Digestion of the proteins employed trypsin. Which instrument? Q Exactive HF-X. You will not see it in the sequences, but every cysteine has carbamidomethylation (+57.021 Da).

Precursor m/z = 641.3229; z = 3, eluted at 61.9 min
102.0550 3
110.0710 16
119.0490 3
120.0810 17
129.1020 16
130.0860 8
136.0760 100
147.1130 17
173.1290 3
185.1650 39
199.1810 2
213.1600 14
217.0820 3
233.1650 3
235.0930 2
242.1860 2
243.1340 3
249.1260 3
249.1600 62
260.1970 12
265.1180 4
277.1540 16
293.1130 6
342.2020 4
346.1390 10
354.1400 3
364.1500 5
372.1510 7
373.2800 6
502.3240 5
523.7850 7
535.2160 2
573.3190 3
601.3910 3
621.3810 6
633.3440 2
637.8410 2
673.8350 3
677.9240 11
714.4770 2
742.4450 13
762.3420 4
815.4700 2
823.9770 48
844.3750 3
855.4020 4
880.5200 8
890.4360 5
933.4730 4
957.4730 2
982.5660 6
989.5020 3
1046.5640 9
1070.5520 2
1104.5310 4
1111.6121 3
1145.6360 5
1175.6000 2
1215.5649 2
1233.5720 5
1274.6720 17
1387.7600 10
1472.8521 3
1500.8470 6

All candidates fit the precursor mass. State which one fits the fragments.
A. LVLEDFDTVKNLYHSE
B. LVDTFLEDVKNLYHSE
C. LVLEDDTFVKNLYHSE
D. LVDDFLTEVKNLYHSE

Option B. The b and y ion matches total 12 for A, 14 for B, 12 for C and 12 for D.

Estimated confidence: 99%
Assigned peaks: [(235.0930, "y2"), (372.1510, "y3"), (535.2160, "y4"), (762.3420, "y6"), (890.4360, "y7"), (989.5020, "y8"), (1104.5310, "y9"), (1233.5720, "y10"), (673.8350, "y11^2"), (855.4020, "y14^2"), (213.1600, "b2"), (1274.6720, "b11"), (637.8410, "b11^2"), (1387.7600, "b12"), (217.0820, "y2-H2O"), (354.1400, "y3-H2O"), (1215.5649, "y10-H2O"), (185.1650, "a2"), (243.1340, "int(LE)"), (249.1260, "int(TF)"), (249.1600, "int(LY-CO)"), (277.1540, "int(LY)"), (346.1390, "int(DTF-H2O)"), (364.1500, "int(DTF)"), (102.0550, "imm(E)"), (110.0710, "imm(H)"), (120.0810, "imm(F)"), (136.0760, "imm(Y)")]